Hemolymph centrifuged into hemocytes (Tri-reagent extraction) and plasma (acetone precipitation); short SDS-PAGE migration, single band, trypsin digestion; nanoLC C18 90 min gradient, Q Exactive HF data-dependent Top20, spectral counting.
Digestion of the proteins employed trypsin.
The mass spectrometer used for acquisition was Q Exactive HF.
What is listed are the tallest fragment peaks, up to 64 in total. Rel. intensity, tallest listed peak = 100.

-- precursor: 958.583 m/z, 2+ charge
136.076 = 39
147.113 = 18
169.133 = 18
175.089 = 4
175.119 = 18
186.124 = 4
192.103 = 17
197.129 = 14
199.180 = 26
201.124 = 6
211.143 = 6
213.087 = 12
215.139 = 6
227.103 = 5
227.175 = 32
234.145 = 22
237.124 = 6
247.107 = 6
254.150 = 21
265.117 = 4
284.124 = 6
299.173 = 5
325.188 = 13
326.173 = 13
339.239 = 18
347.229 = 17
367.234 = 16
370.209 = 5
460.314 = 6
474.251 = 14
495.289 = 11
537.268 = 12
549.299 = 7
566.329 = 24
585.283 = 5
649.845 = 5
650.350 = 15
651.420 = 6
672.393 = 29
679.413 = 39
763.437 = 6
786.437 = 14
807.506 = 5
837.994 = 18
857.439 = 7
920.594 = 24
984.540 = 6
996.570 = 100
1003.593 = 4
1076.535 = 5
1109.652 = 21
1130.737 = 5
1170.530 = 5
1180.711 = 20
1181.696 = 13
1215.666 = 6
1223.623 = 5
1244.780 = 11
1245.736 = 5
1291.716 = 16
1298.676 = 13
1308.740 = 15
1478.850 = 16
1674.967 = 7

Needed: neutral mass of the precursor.
By the relation M = (m/z − 1.00728) × 2, M is 1915.151 Da.

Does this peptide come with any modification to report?
No.

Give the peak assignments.
147.113: y1, 234.145: y2, 347.229: y3, 460.314: y4, 672.393: y6, 786.437: y7, 996.570: y9, 1109.652: y10, 1180.711: y11, 1308.740: y12, 1478.850: y14, 1674.967: y16, 837.994: y16++, 339.239: b3, 807.506: b8, 920.594: b9, 1130.737: b11, 1244.780: b12, 1291.716: y12-NH3, 169.133: internal-PV-CO, 197.129: internal-PV, 199.180: internal-II-CO, 201.124: internal-IS, 211.143: internal-IP, 213.087: internal-PD, 227.175: internal-II, 254.150: internal-PVG, 299.173: internal-GLQ, 325.188: internal-PIN, 326.173: internal-PDI, 367.234: internal-IPVG, 370.209: internal-GLQA, 537.268: internal-PINPD, 566.329: internal-PVGLQA, 650.350: internal-PINPDI

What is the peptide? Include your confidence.
KIPVGLQALPINPDIISK 0.99

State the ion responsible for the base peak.
The ion observed at m/z 996.570 is y9. It represents the last 9 residues (PINPDIISK), charge 1+.

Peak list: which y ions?
y1, y2, y3, y4, y6, y7, y9, y10, y11, y12, y14 and y16.